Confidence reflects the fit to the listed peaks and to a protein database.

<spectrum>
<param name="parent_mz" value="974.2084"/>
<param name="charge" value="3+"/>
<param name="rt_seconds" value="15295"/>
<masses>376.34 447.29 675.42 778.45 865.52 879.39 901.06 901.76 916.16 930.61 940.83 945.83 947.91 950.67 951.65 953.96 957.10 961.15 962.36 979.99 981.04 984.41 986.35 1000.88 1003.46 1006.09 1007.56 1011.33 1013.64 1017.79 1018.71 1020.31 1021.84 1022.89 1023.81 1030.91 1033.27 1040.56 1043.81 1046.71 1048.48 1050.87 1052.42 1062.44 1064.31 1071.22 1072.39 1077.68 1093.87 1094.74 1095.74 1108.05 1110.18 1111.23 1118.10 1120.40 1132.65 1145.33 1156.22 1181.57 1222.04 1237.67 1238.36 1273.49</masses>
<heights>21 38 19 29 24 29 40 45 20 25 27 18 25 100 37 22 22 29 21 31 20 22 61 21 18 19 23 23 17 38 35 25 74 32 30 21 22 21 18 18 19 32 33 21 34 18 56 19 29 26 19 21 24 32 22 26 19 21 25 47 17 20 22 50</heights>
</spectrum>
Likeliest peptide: (tmt)-AQFVPLPVSVSVEFAVAATDCIAK(tmt)
How sure: strong
Alternatives: none in contention
Modifications: a TMT 6/10/11-plex tag on the N-terminus and a TMT 6/10/11-plex tag on K24
Chemical formula: C129[13C]8H220N28[15N]2O37S
Intensity explained: 34%
Bonds covered: 9 of 23
Source protein: Alpha-2-HS-glycoprotein (AHSG, P12763)
Protein positions: 188-211
Precursor neutral mass: 2919.603 Da
Residues the ladder does not order: A1-V4, P5-F14, V16-A17, D20-C21
Assignments:
376.34,y1
447.29,y2
675.42,b4
778.45,y5
865.52,b14²⁺
879.39,y6
901.06,b15²⁺
950.67,y7 or b16²⁺
986.35,b17²⁺
1003.46,y8-H2O
1021.84,b18²⁺
1072.39,b19²⁺
1181.57,b21²⁺
1237.67,b22²⁺ or y22-H2O²⁺
1273.49,b23²⁺

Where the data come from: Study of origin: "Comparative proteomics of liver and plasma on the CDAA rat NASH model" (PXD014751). Species of origin: Rattus norvegicus. Enzyme: trypsin. Which instrument and fragmentation? Orbitrap Fusion Lumos and CID. Fragment m/z values are accurate only to about 0.5.